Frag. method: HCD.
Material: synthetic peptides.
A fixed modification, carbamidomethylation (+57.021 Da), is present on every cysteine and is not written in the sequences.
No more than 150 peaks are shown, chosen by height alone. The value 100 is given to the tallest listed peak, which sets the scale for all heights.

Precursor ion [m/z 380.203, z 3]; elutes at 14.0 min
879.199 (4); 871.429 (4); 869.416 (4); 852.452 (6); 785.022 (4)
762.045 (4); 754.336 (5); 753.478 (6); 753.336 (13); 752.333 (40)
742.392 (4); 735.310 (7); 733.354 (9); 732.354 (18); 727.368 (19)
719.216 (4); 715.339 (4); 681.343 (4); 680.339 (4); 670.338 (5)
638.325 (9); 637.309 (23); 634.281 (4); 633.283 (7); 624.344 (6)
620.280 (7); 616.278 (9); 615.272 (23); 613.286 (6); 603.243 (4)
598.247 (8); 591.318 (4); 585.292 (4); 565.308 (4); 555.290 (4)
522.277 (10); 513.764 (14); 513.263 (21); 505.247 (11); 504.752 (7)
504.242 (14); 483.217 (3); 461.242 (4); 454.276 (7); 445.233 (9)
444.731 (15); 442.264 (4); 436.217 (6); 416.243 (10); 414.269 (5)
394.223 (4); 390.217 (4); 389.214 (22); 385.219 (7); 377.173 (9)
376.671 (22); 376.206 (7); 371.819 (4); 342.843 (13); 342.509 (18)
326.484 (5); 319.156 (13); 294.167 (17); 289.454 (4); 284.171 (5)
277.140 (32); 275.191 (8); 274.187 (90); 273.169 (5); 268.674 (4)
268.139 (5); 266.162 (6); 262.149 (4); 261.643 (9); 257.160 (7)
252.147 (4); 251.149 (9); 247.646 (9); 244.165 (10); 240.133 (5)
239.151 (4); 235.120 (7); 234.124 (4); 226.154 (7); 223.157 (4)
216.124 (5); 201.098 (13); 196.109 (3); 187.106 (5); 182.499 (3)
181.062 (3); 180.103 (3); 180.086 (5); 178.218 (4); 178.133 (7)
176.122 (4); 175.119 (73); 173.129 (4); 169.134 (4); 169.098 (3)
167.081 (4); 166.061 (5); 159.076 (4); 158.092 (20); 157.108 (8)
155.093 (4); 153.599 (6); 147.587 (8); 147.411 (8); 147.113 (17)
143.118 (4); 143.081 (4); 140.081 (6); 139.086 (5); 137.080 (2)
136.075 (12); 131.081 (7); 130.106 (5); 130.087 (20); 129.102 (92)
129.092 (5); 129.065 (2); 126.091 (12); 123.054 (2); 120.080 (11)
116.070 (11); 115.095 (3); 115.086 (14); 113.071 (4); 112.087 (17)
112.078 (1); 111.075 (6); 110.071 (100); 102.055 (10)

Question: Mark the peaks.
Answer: y1 +R (175.119) | y2 +V (274.187) | y3 +D (389.214) | y4 +D (504.242) | y5 +E (633.283) | y6 +V (732.354) | y7(2+) +R (444.731) | y8(2+) +H (513.263) | y8(3+) (342.509) | b2 +LH (251.149) | y1-H2O (157.108) | y1-NH3 (158.092) | y2-NH3 (257.160) | y5-H2O (615.272) | y7-NH3 (871.429) | y7-NH3(2+) (436.217) | y8-NH3(2+) (504.752) | a2 (223.157) | int RVE (385.219) | int HRVE (522.277) | imm. E (102.055) | imm. H (110.071) | imm. R-NH3 (112.087) | imm. H+i (111.075) | imm. H+2i (112.078) | y1+i (176.122) | y2+i (275.191) | y8(3+)+i (342.843) | y3+i (390.217) | y7(2+)+i (445.233) | y8(2+)+i (513.764) | y5-H2O+i (616.278) | y5+i (634.281) | y6+i (733.354)

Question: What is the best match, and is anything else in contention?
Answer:
  LHRVEDDVR (confident)